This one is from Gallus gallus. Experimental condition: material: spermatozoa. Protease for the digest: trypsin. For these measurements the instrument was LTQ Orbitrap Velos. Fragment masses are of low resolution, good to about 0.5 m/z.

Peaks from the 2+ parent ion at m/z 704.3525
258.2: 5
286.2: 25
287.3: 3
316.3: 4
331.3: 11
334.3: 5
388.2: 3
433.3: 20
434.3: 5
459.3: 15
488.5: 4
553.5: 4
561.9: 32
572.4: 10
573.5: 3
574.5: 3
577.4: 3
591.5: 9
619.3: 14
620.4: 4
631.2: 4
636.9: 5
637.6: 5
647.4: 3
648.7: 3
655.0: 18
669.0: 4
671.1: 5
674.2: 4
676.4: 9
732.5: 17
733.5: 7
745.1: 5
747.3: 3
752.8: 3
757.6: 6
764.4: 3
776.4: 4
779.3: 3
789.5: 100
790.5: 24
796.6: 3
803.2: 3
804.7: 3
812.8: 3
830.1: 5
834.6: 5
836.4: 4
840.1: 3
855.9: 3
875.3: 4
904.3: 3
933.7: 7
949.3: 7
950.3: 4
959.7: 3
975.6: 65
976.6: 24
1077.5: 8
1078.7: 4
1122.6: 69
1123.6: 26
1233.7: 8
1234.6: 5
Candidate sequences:
- VWFWGC(+57.02)IQGVR (99%)
Modifications: carbamidomethylation on C6
Formula: C67H94N18O14S
Calculated monoisotopic mass: 1406.6918 Da
Precursor mass error: -0.9 ppm
Explained intensity: 80%
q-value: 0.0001
Observed mass: 1406.690 Da
Order not shown by the fragments: G9-V10
Assignments:
y3 +GVR 331.3
y4 +Q 459.3
y5 +I 572.4
y6 +C(+57.02) 732.5
y7 +G 789.5
y8 +W 975.6
y8++ 488.5
y9 +F 1122.6
y9++ 561.9
y10++ +W 655.0
b2 +VW 286.2
b3 +F 433.3
b4 +W 619.3
b5 +G 676.4
b6 +C(+57.02) 836.4
b8 +IQ 1077.5
b10 +GV 1233.7
a2 258.2
a4 591.5
b3 isotope 434.3
y5 isotope 573.5
b4 isotope 620.4
y6 isotope 733.5
y7 isotope 790.5
y8 isotope 976.6
b8 isotope 1078.7
y9 isotope 1123.6
b10 isotope 1234.6